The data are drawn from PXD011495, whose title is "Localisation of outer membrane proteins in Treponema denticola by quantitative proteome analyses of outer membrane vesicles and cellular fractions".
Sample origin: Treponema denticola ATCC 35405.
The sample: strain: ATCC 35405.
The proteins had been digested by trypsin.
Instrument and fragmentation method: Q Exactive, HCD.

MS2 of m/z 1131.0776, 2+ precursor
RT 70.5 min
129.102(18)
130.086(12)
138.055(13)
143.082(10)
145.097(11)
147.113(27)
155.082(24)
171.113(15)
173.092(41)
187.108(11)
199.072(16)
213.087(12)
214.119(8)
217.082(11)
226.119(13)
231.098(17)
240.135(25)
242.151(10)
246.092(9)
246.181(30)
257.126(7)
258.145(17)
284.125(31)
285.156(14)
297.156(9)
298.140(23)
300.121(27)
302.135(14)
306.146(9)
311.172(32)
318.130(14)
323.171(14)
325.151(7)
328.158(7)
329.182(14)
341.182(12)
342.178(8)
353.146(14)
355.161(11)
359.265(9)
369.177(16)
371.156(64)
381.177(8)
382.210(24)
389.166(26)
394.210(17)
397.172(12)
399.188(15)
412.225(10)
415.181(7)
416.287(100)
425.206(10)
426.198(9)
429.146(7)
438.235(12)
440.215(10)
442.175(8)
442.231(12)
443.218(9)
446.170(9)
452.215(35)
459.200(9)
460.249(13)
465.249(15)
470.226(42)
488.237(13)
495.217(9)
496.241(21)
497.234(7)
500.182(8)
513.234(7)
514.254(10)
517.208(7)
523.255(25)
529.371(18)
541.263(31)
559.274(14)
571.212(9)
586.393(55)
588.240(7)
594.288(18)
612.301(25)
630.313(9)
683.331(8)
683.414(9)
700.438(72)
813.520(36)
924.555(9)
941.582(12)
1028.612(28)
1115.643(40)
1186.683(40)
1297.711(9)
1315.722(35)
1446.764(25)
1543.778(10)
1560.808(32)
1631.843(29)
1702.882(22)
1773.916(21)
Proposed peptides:
* ATESVAAANMEASSQINGIGLVK [very high, 99%]
Calculated monoisotopic mass: 2260.1369 Da
Mass error: +1.7 ppm
Share of listed intensity explained: 72%
Bonds covered: 21 of 22
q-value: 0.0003
Stretches of unproven order: A1-T2
Annotation: 129.102: y1-H2O+, 130.086: y1-NH3+, 143.082: internal AA, 145.097: a2+, 147.113: y1+, 155.082: b2-H2O+, 171.113: internal VA, 173.092: b2+, 187.108: internal SV, 199.072: internal ES-H2O, 213.087: internal TE-H2O, 214.119: internal AAA, 217.082: internal ES, 231.098: internal TE, 240.135: internal SVA-H2O, 242.151: internal QI, 246.092: internal NM, 246.181: y2+, 257.126: internal AAN, 258.145: internal SVA, 284.125: b3-H2O+, 285.156: internal ING, 300.121: internal TES-H2O, 302.135: b3+, 311.172: internal SQI-H2O, 318.130: internal TES, 329.182: internal SQI, 342.178: internal NGIG, 359.265: y3+, 371.156: b4-H2O+, 389.166: b4+, 416.287: y4+, 446.170: internal ANME, 470.226: b5-H2O+, 488.237: b5+, 529.371: y5+, 541.263: b6-H2O+, 559.274: b6+, 586.393: y6+, 612.301: b7-H2O+, 630.313: b7+, 683.331: b8-H2O+, 683.414: y7-NH3+, 700.438: y7+, 813.520: y8+, 924.555: y9-NH3+, 941.582: y9+, 1028.612: y10+, 1115.643: y11+, 1186.683: y12+, 1297.711: y13-H2O+, 1315.722: y13+, 1446.764: y14+, 1543.778: y15-NH3+, 1560.808: y15+, 1631.843: y16+, 1702.882: y17+, 1773.916: y18+